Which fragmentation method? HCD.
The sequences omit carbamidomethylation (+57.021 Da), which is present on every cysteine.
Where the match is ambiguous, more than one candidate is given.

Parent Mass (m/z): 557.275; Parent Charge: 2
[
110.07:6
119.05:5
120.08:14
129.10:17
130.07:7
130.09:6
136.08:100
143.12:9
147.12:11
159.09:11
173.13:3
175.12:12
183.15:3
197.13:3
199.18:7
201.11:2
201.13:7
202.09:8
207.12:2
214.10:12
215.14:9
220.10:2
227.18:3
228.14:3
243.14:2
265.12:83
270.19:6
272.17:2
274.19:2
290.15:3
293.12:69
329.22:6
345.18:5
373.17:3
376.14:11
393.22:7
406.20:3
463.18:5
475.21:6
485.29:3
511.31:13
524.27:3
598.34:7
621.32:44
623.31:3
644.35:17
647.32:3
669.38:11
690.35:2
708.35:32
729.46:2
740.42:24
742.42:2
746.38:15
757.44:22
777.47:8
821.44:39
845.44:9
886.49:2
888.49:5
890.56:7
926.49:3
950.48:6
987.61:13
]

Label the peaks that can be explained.
129.10  y(1)-H2O
130.09  y(1)-NH3
136.08  immonium Y
147.12  y(1)
173.13  internal LS-CO
201.13  internal LS
215.14  internal EL-CO
243.14  internal EL
265.12  a(2)
293.12  b(2)
329.22  y(3)-CH4SO
376.14  internal PMM[Oxidation]
393.22  y(3)
406.20  b(3)
463.18  internal SPMM[Oxidation]
475.21  internal PMM[Oxidation]V
524.27  y(4)
621.32  y(5)
644.35  y(6)-CH4SO
690.35  y(6)-H2O
708.35  y(6)
757.44  y(7)-CH4SO
821.44  y(7)
886.49  y(8)-CH4SO
950.48  y(8)

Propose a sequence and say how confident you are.
YELSPMM[Oxidation]VK (high)